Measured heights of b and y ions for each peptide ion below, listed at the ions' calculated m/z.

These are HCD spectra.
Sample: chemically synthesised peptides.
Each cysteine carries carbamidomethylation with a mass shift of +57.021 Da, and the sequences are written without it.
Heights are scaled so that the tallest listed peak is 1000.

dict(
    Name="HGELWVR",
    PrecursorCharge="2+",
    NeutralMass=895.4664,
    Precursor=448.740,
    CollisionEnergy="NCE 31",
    peakList=[(175.119,200,"y1"),(195.088,200,"b2"),(274.187,30,"y2"),(324.130,70,"b3"),(437.214,60,"b4"),(460.267,70,"y3"),(573.351,170,"y4"),(623.294,70,"b5"),(702.393,210,"y5"),(722.362,40,"b6"),(759.415,1000,"y6")]
)

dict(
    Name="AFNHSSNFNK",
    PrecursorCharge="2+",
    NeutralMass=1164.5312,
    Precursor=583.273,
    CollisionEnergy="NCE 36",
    peakList=[(147.113,890,"y1"),(219.113,630,"b2"),(261.156,950,"y2"),(333.156,100,"b3"),(408.224,150,"y3"),(417.199,470,"y7^2"),(453.199,110,"b8^2"),(470.215,350,"b4"),(474.220,230,"y8^2"),(510.220,40,"b9^2"),(522.267,100,"y4"),(547.754,100,"y9^2"),(557.247,450,"b5"),(609.299,350,"y5"),(644.279,210,"b6"),(696.331,1000,"y6"),(758.322,710,"b7"),(833.390,480,"y7"),(905.390,340,"b8"),(947.433,270,"y8"),(1019.433,90,"b9")]
)

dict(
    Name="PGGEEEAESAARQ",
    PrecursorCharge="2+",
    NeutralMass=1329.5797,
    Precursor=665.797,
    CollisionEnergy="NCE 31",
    peakList=[(155.081,450,"b2"),(212.103,340,"b3"),(303.178,80,"y2"),(341.146,660,"b4"),(374.215,140,"y3"),(445.252,190,"y4"),(470.188,290,"b5"),(532.284,570,"y5"),(592.763,210,"b12^2"),(599.231,230,"b6"),(661.326,510,"y6"),(670.268,130,"b7"),(732.363,880,"y7"),(799.310,110,"b8"),(861.406,710,"y8"),(990.449,690,"y9"),(1119.491,140,"y10"),(1176.513,530,"y11"),(1233.534,1000,"y12")]
)

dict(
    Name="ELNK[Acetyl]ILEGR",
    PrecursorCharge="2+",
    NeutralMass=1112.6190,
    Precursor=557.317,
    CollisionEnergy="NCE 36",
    peakList=[(175.119,110,"y1"),(232.140,420,"y2"),(243.134,90,"b2"),(294.179,40,"y5^2"),(357.177,40,"b3"),(361.183,360,"y3"),(379.232,20,"y6^2"),(474.267,1000,"y4"),(527.282,70,"b4"),(587.351,810,"y5"),(757.457,320,"y6"),(871.500,460,"y7")]
)

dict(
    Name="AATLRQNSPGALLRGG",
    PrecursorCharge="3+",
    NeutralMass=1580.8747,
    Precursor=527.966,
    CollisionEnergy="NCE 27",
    peakList=[(143.081,160,"b2"),(244.129,70,"b3"),(258.169,20,"y5^2"),(289.162,30,"y3"),(370.724,1000,"y8^2"),(378.212,50,"b7^2"),(402.246,190,"y4"),(414.240,60,"y9^2"),(421.728,200,"b8^2"),(470.254,20,"b9^2"),(498.765,30,"b10^2"),(513.314,40,"b5"),(515.330,200,"y5"),(534.283,20,"b11^2"),(586.367,130,"y6"),(613.342,140,"y12^2"),(641.373,40,"b6"),(643.389,400,"y7"),(669.884,150,"y13^2"),(720.408,540,"y14^2"),(740.441,820,"y8"),(755.416,100,"b7"),(755.926,70,"y15^2"),(827.473,40,"y9"),(842.448,290,"b8"),(996.522,10,"b10"),(1067.559,20,"b11")]
)

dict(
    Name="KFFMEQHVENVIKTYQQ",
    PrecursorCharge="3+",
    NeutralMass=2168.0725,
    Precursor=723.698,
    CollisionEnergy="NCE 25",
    peakList=[(147.076,954,"y1"),(275.135,273,"y2"),(276.171,303,"b2"),(423.239,91,"b3"),(438.198,106,"y3"),(474.723,757,"b7^2"),(524.258,666,"b8^2"),(539.246,121,"y4"),(554.280,61,"b4"),(588.779,742,"b9^2"),(611.327,45,"y10^2"),(645.800,606,"b10^2"),(667.341,409,"y5"),(679.857,151,"y11^2"),(683.322,121,"b5"),(695.335,954,"b11^2"),(743.886,151,"y12^2"),(751.877,394,"b12^2"),(780.425,697,"y6"),(808.407,121,"y13^2"),(811.381,136,"b6"),(866.448,167,"b14^2"),(873.928,197,"y14^2"),(879.493,182,"y7"),(947.462,757,"y15^2"),(947.980,893,"b15^2"),(993.536,288,"y8"),(1012.009,621,"b16^2"),(1020.996,1000,"y16^2"),(1122.579,424,"y9"),(1221.647,76,"y10")]
)

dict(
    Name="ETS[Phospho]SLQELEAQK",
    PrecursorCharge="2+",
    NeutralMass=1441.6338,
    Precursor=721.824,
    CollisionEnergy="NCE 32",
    peakList=[(147.113,200,"y1"),(231.098,80,"b2"),(275.171,140,"y2"),(346.208,490,"y3"),(398.096,30,"b3"),(423.222,30,"y7^2"),(475.251,400,"y4"),(479.764,20,"y8^2"),(588.335,430,"y5"),(717.378,720,"y6"),(845.436,1000,"y7"),(958.520,330,"y8"),(1045.552,130,"y9"),(1212.551,80,"y10")]
)

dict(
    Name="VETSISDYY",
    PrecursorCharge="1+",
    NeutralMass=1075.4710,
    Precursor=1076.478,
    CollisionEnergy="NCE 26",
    peakList=[(182.081,16,"y1"),(229.118,574,"b2"),(330.166,508,"b3"),(345.145,361,"y2"),(417.198,787,"b4"),(460.171,66,"y3"),(530.282,853,"b5"),(547.203,279,"y4"),(617.314,262,"b6"),(660.288,279,"y5"),(732.341,1000,"b7"),(747.320,148,"y6"),(848.367,262,"y7"),(895.404,558,"b8")]
)

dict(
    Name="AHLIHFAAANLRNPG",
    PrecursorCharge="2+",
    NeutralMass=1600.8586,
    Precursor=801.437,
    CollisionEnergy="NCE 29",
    peakList=[(173.092,100,"y2"),(209.103,510,"b2"),(322.187,1000,"b3"),(435.271,260,"b4"),(443.236,30,"y4"),(572.330,160,"b5"),(584.305,150,"y11^2"),(658.373,70,"b12^2"),(670.363,50,"y6"),(697.389,80,"y13^2"),(715.394,100,"b13^2"),(719.399,160,"b6"),(741.400,130,"y7"),(765.918,40,"y14^2"),(790.436,50,"b7"),(812.437,160,"y8"),(861.473,60,"b8"),(883.474,330,"y9"),(1030.543,420,"y10"),(1167.602,710,"y11"),(1280.686,270,"y12"),(1393.770,100,"y13")]
)

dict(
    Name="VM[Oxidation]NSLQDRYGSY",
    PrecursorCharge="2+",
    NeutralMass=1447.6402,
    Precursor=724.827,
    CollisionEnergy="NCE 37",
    peakList=[(182.081,260,"y1"),(247.111,410,"b2"),(269.113,120,"y2"),(361.154,70,"b3"),(448.186,80,"b4"),(561.270,30,"b5"),(645.299,510,"y5"),(760.326,340,"y6"),(888.385,630,"y7"),(960.457,30,"b8"),(1001.469,480,"y8"),(1088.501,470,"y9"),(1202.544,1000,"y10")]
)

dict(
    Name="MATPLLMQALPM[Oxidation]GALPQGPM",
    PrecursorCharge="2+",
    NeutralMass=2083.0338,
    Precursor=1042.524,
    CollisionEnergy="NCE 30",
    peakList=[(247.111,230,"y2"),(304.133,220,"y3"),(432.191,40,"y4"),(514.269,30,"b5"),(529.244,1000,"y5"),(627.353,70,"b6"),(642.328,90,"y6"),(758.394,30,"b7"),(770.387,10,"y8"),(886.453,30,"b8"),(957.490,90,"b9"),(1014.475,200,"y10"),(1070.574,70,"b10"),(1127.559,10,"y11"),(1555.804,10,"b15")]
)